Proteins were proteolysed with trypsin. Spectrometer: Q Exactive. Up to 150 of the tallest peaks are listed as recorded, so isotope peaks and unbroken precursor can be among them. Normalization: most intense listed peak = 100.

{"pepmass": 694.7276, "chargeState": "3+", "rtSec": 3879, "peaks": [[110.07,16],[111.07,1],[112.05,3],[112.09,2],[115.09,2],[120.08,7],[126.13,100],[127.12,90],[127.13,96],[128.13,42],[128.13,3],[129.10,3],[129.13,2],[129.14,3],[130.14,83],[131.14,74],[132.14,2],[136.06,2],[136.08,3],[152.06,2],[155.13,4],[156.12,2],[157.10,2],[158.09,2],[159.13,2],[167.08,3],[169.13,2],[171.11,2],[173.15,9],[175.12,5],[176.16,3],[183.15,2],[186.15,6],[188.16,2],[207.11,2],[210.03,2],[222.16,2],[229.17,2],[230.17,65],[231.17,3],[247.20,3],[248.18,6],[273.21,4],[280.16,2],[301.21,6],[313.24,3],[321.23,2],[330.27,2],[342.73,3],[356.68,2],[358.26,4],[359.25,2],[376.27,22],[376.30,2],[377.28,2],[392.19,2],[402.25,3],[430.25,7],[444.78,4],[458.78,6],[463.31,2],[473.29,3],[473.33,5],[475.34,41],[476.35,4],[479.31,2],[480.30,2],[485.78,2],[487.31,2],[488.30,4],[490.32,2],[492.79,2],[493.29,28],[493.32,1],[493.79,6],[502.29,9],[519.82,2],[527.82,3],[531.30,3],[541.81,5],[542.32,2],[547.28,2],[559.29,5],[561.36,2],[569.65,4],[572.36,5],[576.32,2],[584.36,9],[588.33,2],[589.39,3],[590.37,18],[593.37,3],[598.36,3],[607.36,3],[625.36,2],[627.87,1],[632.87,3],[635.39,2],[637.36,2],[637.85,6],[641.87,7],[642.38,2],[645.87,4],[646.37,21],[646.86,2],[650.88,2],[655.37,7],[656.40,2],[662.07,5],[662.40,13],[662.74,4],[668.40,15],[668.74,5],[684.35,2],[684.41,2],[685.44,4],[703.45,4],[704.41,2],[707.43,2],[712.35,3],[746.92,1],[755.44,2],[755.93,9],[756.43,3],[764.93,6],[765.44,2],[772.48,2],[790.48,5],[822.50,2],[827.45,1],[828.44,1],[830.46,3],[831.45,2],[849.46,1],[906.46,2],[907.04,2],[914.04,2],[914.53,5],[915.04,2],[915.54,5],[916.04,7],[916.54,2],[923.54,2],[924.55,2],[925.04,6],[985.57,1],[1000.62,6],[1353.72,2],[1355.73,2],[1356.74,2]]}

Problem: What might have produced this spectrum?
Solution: {"[TMT6plex]-AEEK[TMT6plex]S[Phospho]PISINVK[TMT6plex]": "90%"}

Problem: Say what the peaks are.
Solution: 376.27 -> y1, 475.34 -> y2, 589.39 -> y3, 301.21 -> b1, 430.25 -> b2, 559.29 -> b3, 458.78 -> b4++, 358.26 -> y1-H2O, 359.25 -> y1-NH3, 572.36 -> y3-NH3, 685.44 -> y4-NH3, 772.48 -> y5-NH3, 985.57 -> b5-H3PO4, 493.29 -> b5-H3PO4++, 541.81 -> b6-H3PO4++, 598.36 -> b7-H3PO4++, 641.87 -> b8-H3PO4++, 755.44 -> b10-H3PO4++, 273.21 -> a1, 402.25 -> a2, 531.30 -> a3, 662.07 -> parent-H3PO4+++, 230.17 -> cleaved tag, 126.13 -> reporter, 127.12 -> reporter, 127.13 -> reporter, 128.13 -> reporter, 128.13 -> reporter, 129.13 -> reporter, 129.14 -> reporter, 130.14 -> reporter, 131.14 -> reporter, 132.14 -> reporter iso1, 231.17 -> cleaved tag iso1, 377.28 -> y1 iso1, 476.35 -> y2 iso1, 493.79 -> b5-H3PO4++ iso1, 542.32 -> b6-H3PO4++ iso1, 642.38 -> b8-H3PO4++ iso1

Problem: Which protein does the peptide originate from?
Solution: Cyclin-L1 (CCNL1, Q9UK58), residues 348 to 359.

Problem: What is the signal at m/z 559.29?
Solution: m/z 559.29: b3, the first 3 residues (AEE), charge 1+.

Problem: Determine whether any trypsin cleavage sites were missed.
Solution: Total missed: 1 (after K4).